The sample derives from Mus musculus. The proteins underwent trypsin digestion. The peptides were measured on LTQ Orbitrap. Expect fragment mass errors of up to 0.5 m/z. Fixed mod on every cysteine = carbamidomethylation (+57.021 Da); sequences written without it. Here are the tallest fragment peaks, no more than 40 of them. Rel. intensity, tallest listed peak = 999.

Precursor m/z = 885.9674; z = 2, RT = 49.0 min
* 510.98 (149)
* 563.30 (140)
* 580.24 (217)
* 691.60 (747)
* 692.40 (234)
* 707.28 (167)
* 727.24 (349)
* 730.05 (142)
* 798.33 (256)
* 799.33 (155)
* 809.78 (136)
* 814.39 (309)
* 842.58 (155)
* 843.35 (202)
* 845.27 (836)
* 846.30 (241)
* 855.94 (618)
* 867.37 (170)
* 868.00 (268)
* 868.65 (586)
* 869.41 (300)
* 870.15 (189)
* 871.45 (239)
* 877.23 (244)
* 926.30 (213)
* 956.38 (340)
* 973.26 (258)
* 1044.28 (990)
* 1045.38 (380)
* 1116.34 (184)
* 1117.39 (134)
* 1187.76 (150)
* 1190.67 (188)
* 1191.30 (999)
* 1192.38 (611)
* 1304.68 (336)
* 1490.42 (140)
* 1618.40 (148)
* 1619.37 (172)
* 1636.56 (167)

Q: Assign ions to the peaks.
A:
510.98,y5+
845.27,y8+
973.26,y9+
1044.28,y10+
1191.30,y11+
1304.68,y12+
1636.56,y15+
580.24,b5+
727.24,b6+
798.33,b7+
926.30,b8+
563.30,b5-NH3+
809.78,b15++ or y15-H2O++
799.33,b7+ isotope
846.30,y8+ isotope
1045.38,y10+ isotope
1192.38,y11+ isotope

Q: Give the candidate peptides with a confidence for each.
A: K[Label:13C(6)]FNALFAQGNYSEAAK[Label:13C(6)]
Chance of being right: 99%

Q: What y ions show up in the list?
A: y5, y8, y9, y10, y11, y12 and y15.

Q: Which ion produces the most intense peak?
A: m/z 1191.30 is y11+: the last 11 residues (FAQGNYSEAAK), charge 1+.

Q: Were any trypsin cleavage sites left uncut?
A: Missed cleavages: none.